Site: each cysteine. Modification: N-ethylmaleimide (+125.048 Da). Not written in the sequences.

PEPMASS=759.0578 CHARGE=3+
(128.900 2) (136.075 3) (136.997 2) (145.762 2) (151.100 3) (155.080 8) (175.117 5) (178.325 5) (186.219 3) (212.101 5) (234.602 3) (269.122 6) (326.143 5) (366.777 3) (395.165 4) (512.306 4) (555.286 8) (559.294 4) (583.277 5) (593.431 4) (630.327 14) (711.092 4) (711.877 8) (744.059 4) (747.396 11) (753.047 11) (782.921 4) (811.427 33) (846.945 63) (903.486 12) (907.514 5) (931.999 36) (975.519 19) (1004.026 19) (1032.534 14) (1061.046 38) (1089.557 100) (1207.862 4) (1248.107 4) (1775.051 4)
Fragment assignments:
155.080: b2+
175.117: y1+
212.101: b3+
269.122: b4+
326.143: b5+
395.165: b6-H2O+
555.286: a8+
583.277: b8+
711.877: y14++
747.396: y15++
753.047: parent-H2O+++
782.921: y16++
811.427: y17++
846.945: y18++
903.486: y19++
907.514: y8-NH3+
931.999: y20++
975.519: y21++
1004.026: y22++
1032.534: y23++
1061.046: y24++
1089.557: y25++
Possible sequences:
1. PGGGGSGIAGAAGQAGGQPQGLPTRR (prob. 0.99)
Modifications: none; Elemental formula: C93H155N35O32; Error: -2.7 ppm; Explained intensity: 85%; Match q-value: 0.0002

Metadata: Organisms in this study: Yarrowia lipolytica and Rhodotorula toruloides. Experimental condition: strain: IFO0880; material: cells; method: label-free data-dependent acquisition, Orbitrap Fusion Lumos. Enzyme used for proteolysis: trypsin. Fragmentation method: HCD.